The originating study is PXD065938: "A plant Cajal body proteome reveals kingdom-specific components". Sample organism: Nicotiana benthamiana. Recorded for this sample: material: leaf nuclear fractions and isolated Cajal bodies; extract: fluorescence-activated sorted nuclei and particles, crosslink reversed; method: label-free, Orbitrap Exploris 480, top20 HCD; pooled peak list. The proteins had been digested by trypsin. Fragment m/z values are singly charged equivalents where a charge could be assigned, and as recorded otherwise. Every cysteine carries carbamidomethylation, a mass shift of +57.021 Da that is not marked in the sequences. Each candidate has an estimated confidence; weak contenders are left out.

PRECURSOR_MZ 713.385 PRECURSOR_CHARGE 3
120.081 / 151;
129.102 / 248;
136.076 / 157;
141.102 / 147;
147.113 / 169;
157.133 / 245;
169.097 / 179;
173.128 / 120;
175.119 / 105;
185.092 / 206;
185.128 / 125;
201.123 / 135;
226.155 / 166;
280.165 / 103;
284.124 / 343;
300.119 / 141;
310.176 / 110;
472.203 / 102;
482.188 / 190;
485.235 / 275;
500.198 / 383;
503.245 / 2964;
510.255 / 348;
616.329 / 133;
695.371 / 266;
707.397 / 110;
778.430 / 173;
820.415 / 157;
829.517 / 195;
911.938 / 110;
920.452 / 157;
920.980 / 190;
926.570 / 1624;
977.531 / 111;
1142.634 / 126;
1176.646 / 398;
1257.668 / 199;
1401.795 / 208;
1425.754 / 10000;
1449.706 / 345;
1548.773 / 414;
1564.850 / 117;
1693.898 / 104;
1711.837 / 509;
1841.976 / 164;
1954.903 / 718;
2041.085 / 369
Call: PSLFEYPKPTTVATTTSAVK
Estimated confidence: fairly confident
Bonds covered: 10 of 19; Observed mass: 2137.133 Da; Order not shown by the fragments: P7-K8, P9-V12, T14-V19
Fragment annotation:
120.081 Imm-F
129.102 y1-H2O
136.076 Imm-Y
147.113 y1
185.092 b2
280.165 b3-H2O
707.397 y7
778.430 y8
920.980 y17++
977.531 y18++
1176.646 y12
1401.795 y14
1564.850 y15
1693.898 y16
2041.085 y19